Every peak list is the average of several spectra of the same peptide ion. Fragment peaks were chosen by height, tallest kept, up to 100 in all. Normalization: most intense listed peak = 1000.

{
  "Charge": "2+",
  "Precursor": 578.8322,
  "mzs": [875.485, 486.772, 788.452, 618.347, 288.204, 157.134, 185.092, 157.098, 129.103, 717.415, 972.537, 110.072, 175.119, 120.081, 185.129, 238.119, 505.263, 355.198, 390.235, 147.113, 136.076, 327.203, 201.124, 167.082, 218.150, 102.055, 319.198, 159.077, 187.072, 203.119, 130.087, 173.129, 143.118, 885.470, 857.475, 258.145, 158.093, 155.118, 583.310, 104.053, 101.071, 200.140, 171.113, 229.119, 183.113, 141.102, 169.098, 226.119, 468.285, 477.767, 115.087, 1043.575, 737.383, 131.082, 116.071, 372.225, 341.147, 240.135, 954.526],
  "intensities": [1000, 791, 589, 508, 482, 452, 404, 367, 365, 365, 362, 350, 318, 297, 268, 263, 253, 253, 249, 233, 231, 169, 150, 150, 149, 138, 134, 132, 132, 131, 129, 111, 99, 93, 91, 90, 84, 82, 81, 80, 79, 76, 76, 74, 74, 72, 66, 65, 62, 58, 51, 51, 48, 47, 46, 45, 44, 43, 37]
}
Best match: IAPSAVIDATAK
Posterior probability: 99%
PTMs: none; Molecular formula: C51H89N13O17; Explained intensity: 72%; Cleavages seen: 11 of 11; Protein: UDP-3-O-(3-hydroxymyristoyl)glucosamine N-acyltransferase (lpxD, P21645); Protein positions: 100-111; Order taken from the database: none
Peak annotations:
147.113	y1
218.150	y2
319.198	y3
390.235	y4
505.263	y5
618.347	y6
717.415	y7
788.452	y8
875.485	y9
972.537	y10
486.772	y10²⁺
1043.575	y11
185.129	b2
129.103	y1-H2O
130.087	y1-NH3
200.140	y2-H2O
201.124	y2-NH3
372.225	y4-H2O
857.475	y9-H2O
954.526	y10-H2O
477.767	y10-H2O²⁺
157.134	a2
131.082	SA-CO internal
141.102	AP-CO internal
143.118	AV-CO internal
157.098	PS-CO internal
159.077	SA internal
167.082	PS-H2O internal
169.098	AP internal
171.113	AV internal
185.092	PS internal
187.072	DA internal
229.119	ID internal
240.135	SAV-H2O internal
258.145	SAV internal
355.198	PSAV internal
468.285	PSAVI internal
583.310	PSAVID internal

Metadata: Sample organism: Escherichia coli. Fragmentation was carried out by HCD.